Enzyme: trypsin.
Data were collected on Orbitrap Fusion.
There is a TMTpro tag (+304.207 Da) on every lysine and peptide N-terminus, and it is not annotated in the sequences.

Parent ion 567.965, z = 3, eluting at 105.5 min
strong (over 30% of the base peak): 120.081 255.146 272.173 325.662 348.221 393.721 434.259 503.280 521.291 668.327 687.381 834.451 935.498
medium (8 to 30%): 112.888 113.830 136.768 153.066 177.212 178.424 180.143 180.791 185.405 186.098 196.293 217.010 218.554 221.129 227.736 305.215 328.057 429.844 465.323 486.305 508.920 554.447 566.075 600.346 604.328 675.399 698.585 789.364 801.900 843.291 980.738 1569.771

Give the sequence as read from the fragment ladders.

The precursor ion at m/z 567.965 carries charge 3+, so its neutral mass is 1700.873 Da.

The y ions, taken from the C-terminus, build up from water plus a proton (19.018):
y2 272.173: +253.155 = a gap that could be P + R
y4 486.305: +214.132 = a gap that could be L/I + T
y5 600.346: +114.041 = N
y6 687.381: +87.035 = S
y7 834.451: +147.070 = F
y8 935.498: +101.047 = T
MH+ minus the last y ion: 766.38 = an unassigned stretch

From a start of one proton (1.007), the b ions read from the N-terminal end:
b1 434.259: +433.252 = E with the terminal +304.21
b2 521.291: +87.032 = S
b3 668.327: +147.036 = M(+15.99)

From b 668.327, y 935.498 and the neutral mass: 99.06 = V

From these steps alone: ESM(+15.99)VTFSN[gap 214.132][gap 253.155].

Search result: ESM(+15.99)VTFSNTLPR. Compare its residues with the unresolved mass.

- TL: calculated 214.132, observed 214.132
- PR: calculated 253.154, observed 253.155
Total: 1700.873 Da calculated, 1700.873 Da from the precursor.

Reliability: 0.99
Fragment assignments: 120.081 immonium F, 255.146 y2-NH3, 272.173 y2, 305.215 intact tag, 434.259 b1, 486.305 y4, 503.280 b2-H2O, 521.291 b2, 600.346 y5, 604.328 b3-CH4SO, 668.327 b3, 687.381 y6, 834.451 y7, 935.498 y8